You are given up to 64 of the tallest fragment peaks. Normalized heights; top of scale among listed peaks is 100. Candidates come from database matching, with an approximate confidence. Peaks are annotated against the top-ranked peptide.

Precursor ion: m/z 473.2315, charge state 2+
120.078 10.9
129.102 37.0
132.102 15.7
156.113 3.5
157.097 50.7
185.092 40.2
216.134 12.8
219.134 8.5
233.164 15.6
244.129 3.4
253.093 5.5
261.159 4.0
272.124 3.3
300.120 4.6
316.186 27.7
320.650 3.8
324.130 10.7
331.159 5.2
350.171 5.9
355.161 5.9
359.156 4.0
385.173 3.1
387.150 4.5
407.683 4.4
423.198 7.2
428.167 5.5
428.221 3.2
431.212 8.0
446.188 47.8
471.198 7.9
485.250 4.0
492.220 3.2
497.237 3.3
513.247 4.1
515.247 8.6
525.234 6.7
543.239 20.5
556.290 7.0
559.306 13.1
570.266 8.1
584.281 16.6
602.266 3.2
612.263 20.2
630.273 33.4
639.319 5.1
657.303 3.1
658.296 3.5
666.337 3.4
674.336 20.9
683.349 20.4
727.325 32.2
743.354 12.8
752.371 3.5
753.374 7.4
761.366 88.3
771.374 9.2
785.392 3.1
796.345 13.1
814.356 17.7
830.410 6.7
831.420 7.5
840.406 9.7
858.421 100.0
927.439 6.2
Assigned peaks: 132.102: y1 +L | 219.134: y2 +S | 316.186: y3 +P | 431.212: y4 +D | 559.306: y5 +K | 674.336: y6 +D | 761.366: y7 +S | 858.421: y8 +P | 185.092: b2 +SP | 272.124: b3 +S | 387.150: b4 +D | 515.247: b5 +K | 630.273: b6 +D | 727.325: b7 +P | 814.356: b8 +S | 407.683: b8^2+ | 657.303: y6-NH3 | 743.354: y7-H2O | 840.406: y8-H2O | 497.237: b5-H2O | 612.263: b6-H2O | 355.161: b7-H2O^2+ | 796.345: b8-H2O | 157.097: a2 | 244.129: a3 | 359.156: a4 | 300.120: int PSD | 331.159: int SDK | 446.188: int SDKD | 543.239: int PSDKD
ID: SPSDKDPSL (confidence 0.99)
Formula: C39H64N10O17; Precursor error: +3.5 ppm; Explained intensity: 70%; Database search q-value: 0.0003; From protein: Exophilin-5 (EXPH5, Q8NEV8); Protein positions: 910-918; Measured neutral mass: 944.448 Da; Residues the ladder does not order: none

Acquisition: Organism of origin: Homo sapiens. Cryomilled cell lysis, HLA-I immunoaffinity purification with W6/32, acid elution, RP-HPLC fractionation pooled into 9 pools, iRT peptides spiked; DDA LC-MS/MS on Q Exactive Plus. Experimental condition: strain: C1R.B*35:01; material: B-lymphoblastoid cells; genotype: transfected with HLA-B*35:01; treatment: uninfected; extract: HLA class I peptides immunopurified with W6/32 antibody; fraction: pool 8. The spectra come from peptides that were not subjected to protease digestion.